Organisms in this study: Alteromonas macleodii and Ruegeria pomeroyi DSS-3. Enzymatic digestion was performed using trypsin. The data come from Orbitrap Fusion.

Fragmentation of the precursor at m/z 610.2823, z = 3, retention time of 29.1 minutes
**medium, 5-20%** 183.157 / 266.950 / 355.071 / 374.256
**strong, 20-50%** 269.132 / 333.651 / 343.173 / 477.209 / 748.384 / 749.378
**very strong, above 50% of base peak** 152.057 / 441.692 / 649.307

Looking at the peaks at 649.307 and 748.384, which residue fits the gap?
Measured gap 99.077 versus residue mass 99.068: a match to valine (V).

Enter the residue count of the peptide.
Its length is 16 residues.

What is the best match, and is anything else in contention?
RADHGETDAQVC(+57.02)DKAR
Confidence: 99%

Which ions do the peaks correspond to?
b5++ = 269.132 | b6++ = 333.651 | b3+ = 343.173 | y3+ = 374.256 | b8++ = 441.692 | b9++ = 477.209 | y5+ = 649.307 | y6+ = 748.384

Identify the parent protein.
Triosephosphate isomerase (tpiA, Q5LQ75, Ruegeria pomeroyi), residues 97 to 112.

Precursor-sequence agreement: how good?
Calculation gives m/z 610.2833, hence an error of -1.7 ppm.

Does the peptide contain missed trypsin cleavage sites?
After R1 and K14; 2 in total.